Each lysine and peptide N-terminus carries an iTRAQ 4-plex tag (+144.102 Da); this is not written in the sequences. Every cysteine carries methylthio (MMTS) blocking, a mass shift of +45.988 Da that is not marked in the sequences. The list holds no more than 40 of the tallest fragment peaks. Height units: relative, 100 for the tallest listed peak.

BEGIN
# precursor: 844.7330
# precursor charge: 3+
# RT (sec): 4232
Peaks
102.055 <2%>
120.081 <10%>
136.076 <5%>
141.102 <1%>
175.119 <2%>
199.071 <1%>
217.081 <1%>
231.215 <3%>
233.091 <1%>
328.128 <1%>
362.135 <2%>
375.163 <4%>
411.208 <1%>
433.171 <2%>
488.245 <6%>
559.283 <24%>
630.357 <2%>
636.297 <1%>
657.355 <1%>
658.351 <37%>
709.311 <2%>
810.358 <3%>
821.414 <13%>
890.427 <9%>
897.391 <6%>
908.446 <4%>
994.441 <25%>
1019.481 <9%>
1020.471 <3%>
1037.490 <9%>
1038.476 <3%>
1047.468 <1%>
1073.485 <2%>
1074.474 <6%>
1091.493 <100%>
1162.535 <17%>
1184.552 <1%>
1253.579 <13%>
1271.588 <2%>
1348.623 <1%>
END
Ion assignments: 175.119 y1 +R | 709.311 y6 | 810.358 y7 +T | 897.391 y8 +S | 994.441 y9 +P | 1091.493 y10 +P | 1162.535 y11 +A | 1348.623 y13 +SV | 375.163 b2 +DD | 488.245 b3 +L | 559.283 b4 +A | 658.351 b5 +V | 821.414 b6 +Y | 908.446 b7 +S | 1037.490 b8 +E | 1184.552 b9 +F | 1271.588 b10 +S | 1073.485 y10-H2O | 1074.474 y10-NH3 | 890.427 b7-H2O | 1019.481 b8-H2O | 1253.579 b10-H2O | 630.357 a5 | 199.071 internal SE-H2O | 217.081 internal SE | 102.055 immonium E | 120.081 immonium F | 136.076 immonium Y
Best candidate: DDLAVYSEFSVAPPSTCTNVAR, 99%
PTMs: only the fixed ones
Share of listed intensity explained: 94%

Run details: Organisms in this study: Triticum aestivum and Triticum turgidum subsp. durum. The sample: material: wholemeal flour (grain); extract: total extractable protein (50% 1-propanol, Tris-HCl, DTT), tryptic peptides; itraq mix: control cultivar (114, 116) and ATI-silenced line (115, 117). The digest was prepared with trypsin. Measured on Q Exactive HF.